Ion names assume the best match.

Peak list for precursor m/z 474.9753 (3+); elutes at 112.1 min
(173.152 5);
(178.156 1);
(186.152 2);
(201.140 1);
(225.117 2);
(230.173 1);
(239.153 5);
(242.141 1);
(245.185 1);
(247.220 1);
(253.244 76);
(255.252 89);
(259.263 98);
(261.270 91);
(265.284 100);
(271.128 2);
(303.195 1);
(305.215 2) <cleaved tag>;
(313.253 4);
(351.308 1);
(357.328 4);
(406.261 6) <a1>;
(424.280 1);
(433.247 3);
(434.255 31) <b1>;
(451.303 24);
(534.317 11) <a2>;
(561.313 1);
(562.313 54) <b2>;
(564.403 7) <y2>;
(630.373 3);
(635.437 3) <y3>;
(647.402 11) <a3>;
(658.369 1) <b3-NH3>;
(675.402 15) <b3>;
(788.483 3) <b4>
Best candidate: [TMTpro]-EQLLALK[TMTpro]
How sure: 80%
Runners-up: [TMTpro]-EQIIALK[TMTpro] [15%]
Observed mass: 1421.904 Da

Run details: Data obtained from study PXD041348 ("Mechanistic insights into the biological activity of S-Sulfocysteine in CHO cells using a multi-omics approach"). In terms of species, the sample is from Cricetulus griseus. Sample details: run type: fraction series; strain: CHO-K1 GS; material: cells; extract: tryptic peptides, high pH reversed-phase fraction; fraction: fraction 3. Enzymatic digestion was performed using trypsin. Instrument: timsTOF Pro.